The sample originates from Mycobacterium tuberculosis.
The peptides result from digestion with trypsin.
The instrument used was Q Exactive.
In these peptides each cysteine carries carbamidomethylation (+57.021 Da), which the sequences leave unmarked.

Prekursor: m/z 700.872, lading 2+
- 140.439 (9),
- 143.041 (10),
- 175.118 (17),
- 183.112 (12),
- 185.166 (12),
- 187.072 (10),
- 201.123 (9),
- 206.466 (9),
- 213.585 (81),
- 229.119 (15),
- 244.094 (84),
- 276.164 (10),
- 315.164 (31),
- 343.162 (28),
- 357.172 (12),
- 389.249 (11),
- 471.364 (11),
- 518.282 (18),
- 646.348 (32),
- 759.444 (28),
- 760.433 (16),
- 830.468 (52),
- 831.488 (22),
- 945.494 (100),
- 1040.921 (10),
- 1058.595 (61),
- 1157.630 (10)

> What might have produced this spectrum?
GGEVLDALQELTR [0.99]

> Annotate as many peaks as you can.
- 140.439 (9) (?),
- 143.041 (10) (?),
- 175.118 (17) (y1),
- 183.112 (12) (?),
- 185.166 (12) (?),
- 187.072 (10) (GE internal),
- 201.123 (9) (EV-CO internal),
- 206.466 (9) (?),
- 213.585 (81) (?),
- 229.119 (15) (EV internal),
- 244.094 (84) (b3),
- 276.164 (10) (y2),
- 315.164 (31) (a4),
- 343.162 (28) (b4),
- 357.172 (12) (?),
- 389.249 (11) (y3),
- 471.364 (11) (?),
- 518.282 (18) (?),
- 646.348 (32) (y5),
- 759.444 (28) (y6),
- 760.433 (16) (?),
- 830.468 (52) (y7),
- 831.488 (22) (?),
- 945.494 (100) (y8),
- 1040.921 (10) (?),
- 1058.595 (61) (y9),
- 1157.630 (10) (y10)

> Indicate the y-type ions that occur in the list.
y1, y2, y3, y5, y6, y7, y8, y9 and y10.